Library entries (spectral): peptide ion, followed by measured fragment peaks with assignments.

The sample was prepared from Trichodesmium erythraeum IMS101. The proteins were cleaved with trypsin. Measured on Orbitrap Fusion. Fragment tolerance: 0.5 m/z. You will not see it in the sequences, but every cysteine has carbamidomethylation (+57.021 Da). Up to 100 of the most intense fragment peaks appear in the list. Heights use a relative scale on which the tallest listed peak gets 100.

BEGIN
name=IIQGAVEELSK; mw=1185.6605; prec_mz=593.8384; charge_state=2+
128.79 | 12
129.12 | 23 <y1-H2O>
136.04 | 18
147.14 | 23 <y1>
169.12 | 13
171.05 | 13
175.05 | 65
186.13 | 14
187.07 | 20
197.10 | 12
199.18 | 100 <a2>
200.12 | 15
201.11 | 13
215.20 | 25
227.04 | 26
229.10 | 16
234.12 | 29 <y2>
239.11 | 13
242.16 | 16
248.07 | 12
259.12 | 14
285.01 | 60
286.02 | 27
299.06 | 14
304.03 | 13
310.19 | 13
311.16 | 25
325.16 | 13
328.12 | 13
332.14 | 13
339.18 | 25
347.22 | 23 <y3>
355.09 | 81 <b3>
356.04 | 39
357.10 | 23
384.17 | 18
386.19 | 15
387.23 | 19
401.04 | 13
410.90 | 14
417.18 | 15
418.12 | 16
420.19 | 12
429.19 | 33
447.16 | 14
450.22 | 18
454.24 | 13
455.16 | 20
456.19 | 16
468.31 | 24
471.70 | 47
472.27 | 27
476.27 | 43 <y4>
486.28 | 14
488.25 | 28
496.23 | 16
498.28 | 14
514.18 | 12
515.21 | 46
516.29 | 17
538.16 | 16
539.24 | 16
547.32 | 16
562.62 | 17
570.80 | 15
582.22 | 13
583.74 | 14
584.30 | 26
584.79 | 17 <precursor-H2O++>
585.25 | 17
587.32 | 15 <y5-H2O>
588.17 | 16
605.24 | 56 <y5>
606.27 | 17 <y5 13C>
609.17 | 24
614.17 | 15
629.41 | 17
636.27 | 31
637.25 | 16
670.26 | 13
694.32 | 25 <b7-NH3>
704.39 | 50 <y6>
729.42 | 38
730.40 | 20
731.41 | 12
779.38 | 17
807.33 | 29
832.43 | 76 <y8>
833.47 | 32 <y8 13C>
834.46 | 12
840.32 | 15
857.37 | 19
858.43 | 16
859.45 | 23
861.40 | 18
943.42 | 45
944.45 | 18
960.48 | 27 <y9>
982.43 | 15
1028.49 | 13
END
Conf.: secure, 99%

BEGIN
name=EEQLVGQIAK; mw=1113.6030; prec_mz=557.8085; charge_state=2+
128.87 | 4
129.23 | 9
130.31 | 8
136.12 | 7
143.16 | 3
147.09 | 13 <y1>
167.10 | 4
169.11 | 4
173.16 | 3
175.17 | 4
185.13 | 8
186.11 | 13
187.14 | 10
195.08 | 11
196.16 | 4
197.15 | 8
200.13 | 4 <y2-H2O>
213.13 | 11
214.18 | 6
215.15 | 4
218.16 | 20 <y2>
223.09 | 4
225.20 | 3
231.11 | 18 <a2>
240.10 | 7
241.12 | 29 <b2-H2O>
242.14 | 8
258.15 | 13
259.10 | 7
285.14 | 21
286.19 | 5
299.22 | 13
313.25 | 4 <y3-H2O>
319.19 | 3
324.19 | 5
325.23 | 3
331.25 | 21 <y3>
332.23 | 4
341.14 | 8
342.22 | 3
351.12 | 9
352.12 | 4
353.23 | 7
354.17 | 3
368.74 | 5
369.15 | 81 <b3-H2O>
370.16 | 25
371.16 | 5
387.14 | 11 <b3>
398.27 | 14
399.17 | 6
419.23 | 5
419.72 | 16
420.24 | 7
424.24 | 6
437.20 | 11
441.28 | 6 <y4-H2O>
442.28 | 6
444.20 | 4
452.24 | 4
454.20 | 6
459.33 | 6 <y4>
466.28 | 5
469.26 | 4
482.23 | 8 <b4-H2O>
483.21 | 5
499.28 | 5 <y5-NH3>
500.25 | 7 <b4>
506.22 | 4
508.38 | 3
509.26 | 5
511.30 | 4
516.30 | 100 <y5>
516.84 | 4
517.28 | 26
526.29 | 4
537.28 | 6
545.23 | 3
581.29 | 3 <b5-H2O>
582.29 | 4 <b5-NH3>
598.36 | 4 <y6-NH3>
615.41 | 75 <y6>
616.39 | 24 <y6 13C>
621.32 | 3
622.35 | 5
684.24 | 4
692.35 | 3
693.31 | 3
728.46 | 43 <y7>
729.46 | 15 <y7 13C>
736.33 | 7
737.36 | 3
838.49 | 3
839.45 | 19 <y8-NH3>
840.44 | 7 <y8-NH3 13C>
856.53 | 13 <y8>
857.51 | 5 <y8 13C>
899.34 | 5
900.33 | 6
901.41 | 4
END
Conf.: secure, 99%

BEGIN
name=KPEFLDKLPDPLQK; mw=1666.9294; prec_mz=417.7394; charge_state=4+
128.81 | 13
129.15 | 68 <y1-H2O>
130.27 | 100
131.09 | 12
136.04 | 14
147.14 | 36 <y1>
157.19 | 14
159.08 | 24
170.09 | 14
183.18 | 26
185.13 | 15
199.19 | 21
209.06 | 21
211.16 | 32
213.05 | 42
226.20 | 70 <b2>
227.12 | 48
239.11 | 14
240.15 | 18
242.15 | 23
243.09 | 22
243.67 | 14
244.14 | 96
257.18 | 32 <y2-H2O>
258.17 | 50
260.24 | 13
270.11 | 18
275.22 | 22 <y2>
277.16 | 22
278.11 | 19
284.12 | 13
320.14 | 24
327.19 | 13 <a3>
337.12 | 23
338.17 | 13
339.17 | 48
340.20 | 27
345.24 | 13
353.17 | 14
355.11 | 27 <b3>
356.16 | 14
357.16 | 37 <b9+++>
358.19 | 16
373.19 | 13
374.19 | 28
377.11 | 25
381.15 | 26
383.15 | 13
388.24 | 48 <y3>
390.24 | 13
399.14 | 17
400.15 | 13
401.20 | 12
409.12 | 12
413.15 | 16
424.19 | 17
427.10 | 23
428.16 | 14
429.64 | 22
430.18 | 23
441.41 | 14
452.20 | 21
453.15 | 18
468.73 | 19
470.05 | 20 <y8++>
472.25 | 25
472.70 | 13
474.24 | 14
477.75 | 31
478.18 | 15
480.16 | 24
484.23 | 22 <b4-H2O>
485.29 | 84 <y4>
486.23 | 46
498.17 | 19
502.26 | 41 <b4>
503.29 | 19
526.10 | 47
533.33 | 13
534.32 | 15
544.85 | 14
545.39 | 14
551.17 | 14
580.23 | 13
599.13 | 22
611.19 | 12
613.17 | 14
660.36 | 15
697.38 | 26 <y6>
712.19 | 23
720.42 | 16
721.41 | 17
730.36 | 19 <b6>
731.38 | 17
753.26 | 12
765.22 | 13
783.18 | 12
825.29 | 27
826.46 | 19
843.47 | 13
END
Conf.: secure, 99%

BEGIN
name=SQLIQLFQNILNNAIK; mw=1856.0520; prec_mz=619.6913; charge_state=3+
153.93 | 38
155.06 | 21
156.05 | 23
157.16 | 22
170.17 | 88
171.12 | 100
214.12 | 42
216.06 | 28 <b2>
242.99 | 29
246.18 | 21
261.16 | 36
267.04 | 26
292.18 | 23
293.14 | 58
307.19 | 44
308.18 | 24
323.22 | 49
329.22 | 27 <b3>
331.09 | 38 <y3>
334.11 | 51
336.25 | 44
341.19 | 80
342.24 | 25
346.00 | 20
349.05 | 53
352.20 | 20
355.17 | 56
357.09 | 21
358.24 | 21
363.58 | 29
364.16 | 23
365.15 | 58
366.06 | 35
368.17 | 21
383.19 | 25
385.15 | 32
389.23 | 36
393.30 | 22 <y7++>
396.14 | 21
404.11 | 38
405.16 | 77
413.15 | 24
415.13 | 23
415.61 | 21
416.31 | 24
427.20 | 23 <y4-H2O>
439.73 | 20
449.25 | 43
456.11 | 52
457.76 | 23
464.25 | 40
477.29 | 21
490.16 | 31
492.24 | 21
504.42 | 21
505.25 | 34
506.29 | 23
510.24 | 23
517.28 | 30
522.30 | 34
523.13 | 31
532.10 | 24
535.30 | 20
542.27 | 48
545.15 | 42
550.15 | 21
552.25 | 35
556.21 | 30
557.24 | 40
559.29 | 86 <y5>
562.39 | 28
570.23 | 45 <b5>
571.43 | 40
580.31 | 22
584.21 | 37
585.23 | 24
592.25 | 34
602.34 | 27
603.29 | 40
613.22 | 21
627.33 | 25
648.47 | 33
655.32 | 33
672.35 | 66 <y6>
674.43 | 22
681.66 | 23
682.11 | 28
683.37 | 23 <b6>
707.22 | 28 <b12++>
751.23 | 30
783.29 | 28
812.36 | 23
847.46 | 22
864.27 | 27
882.44 | 29
890.38 | 28
898.50 | 27
993.31 | 33
1010.36 | 23
1270.57 | 25
END
Conf.: secure, 99%